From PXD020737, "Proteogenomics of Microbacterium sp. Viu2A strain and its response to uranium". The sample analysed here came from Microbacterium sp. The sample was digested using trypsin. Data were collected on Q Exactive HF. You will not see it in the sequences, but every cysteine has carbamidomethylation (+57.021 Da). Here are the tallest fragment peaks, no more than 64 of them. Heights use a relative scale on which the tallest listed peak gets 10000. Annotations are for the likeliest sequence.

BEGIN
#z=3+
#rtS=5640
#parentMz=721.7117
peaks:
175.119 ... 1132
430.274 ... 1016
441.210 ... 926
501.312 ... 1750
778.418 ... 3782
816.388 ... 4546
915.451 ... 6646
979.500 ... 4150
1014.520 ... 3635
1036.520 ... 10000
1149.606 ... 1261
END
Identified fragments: 175.119 (y1), 430.274 (y4), 501.312 (y5), 778.418 (y8), 979.500 (y11), 1036.520 (y12), 1149.606 (y13), 441.210 (b4), 816.388 (b7), 915.451 (b8), 1014.520 (b9)
ID: TTHTFDIVVLGGGSGGYAAALR
Est. probability: 0.90
Modifications: none | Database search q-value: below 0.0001 | Neutral mass: 2162.113 Da | Order not shown by the fragments: T1-T4, F5-I7, G12-S14, G15-Y17, A19-L21